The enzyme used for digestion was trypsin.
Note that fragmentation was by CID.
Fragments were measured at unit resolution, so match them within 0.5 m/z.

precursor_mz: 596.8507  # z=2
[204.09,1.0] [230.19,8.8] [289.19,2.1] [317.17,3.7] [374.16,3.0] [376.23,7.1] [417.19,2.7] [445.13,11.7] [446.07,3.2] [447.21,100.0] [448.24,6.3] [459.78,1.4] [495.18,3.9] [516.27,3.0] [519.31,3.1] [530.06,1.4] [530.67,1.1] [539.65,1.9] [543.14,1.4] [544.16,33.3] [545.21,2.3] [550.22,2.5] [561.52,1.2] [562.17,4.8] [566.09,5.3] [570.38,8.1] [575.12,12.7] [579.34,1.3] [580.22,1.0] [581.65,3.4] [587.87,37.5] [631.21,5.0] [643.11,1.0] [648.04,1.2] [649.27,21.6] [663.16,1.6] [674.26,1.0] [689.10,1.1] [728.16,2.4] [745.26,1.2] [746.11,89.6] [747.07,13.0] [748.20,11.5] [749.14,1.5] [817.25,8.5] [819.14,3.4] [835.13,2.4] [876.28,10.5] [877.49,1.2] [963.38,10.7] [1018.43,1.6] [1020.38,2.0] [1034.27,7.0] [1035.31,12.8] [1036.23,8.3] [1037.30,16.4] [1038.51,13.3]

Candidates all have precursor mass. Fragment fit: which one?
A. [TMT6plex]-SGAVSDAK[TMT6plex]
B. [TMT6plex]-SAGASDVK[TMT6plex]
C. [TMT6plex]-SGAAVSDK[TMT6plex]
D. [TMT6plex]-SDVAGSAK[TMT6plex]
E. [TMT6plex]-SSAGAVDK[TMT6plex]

Answer: A, [TMT6plex]-SGAVSDAK[TMT6plex]. Matched b and y ion counts: 14 for A, 7 for B, 9 for C, 6 for D and 4 for E.

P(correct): 99%
Ion assignments: [(289.19, "a1"), (317.17, "b1"), (374.16, "b2"), (376.23, "y1"), (417.19, "a3"), (445.13, "b3"), (446.07, "b3 isotope"), (447.21, "y2"), (448.24, "y2 isotope"), (516.27, "a4"), (544.16, "b4"), (562.17, "y3"), (587.87, "precursor-H2O^2"), (649.27, "y4"), (728.16, "b6-H2O"), (746.11, "b6"), (747.07, "b6 isotope"), (817.25, "b7"), (819.14, "y6"), (876.28, "y7")]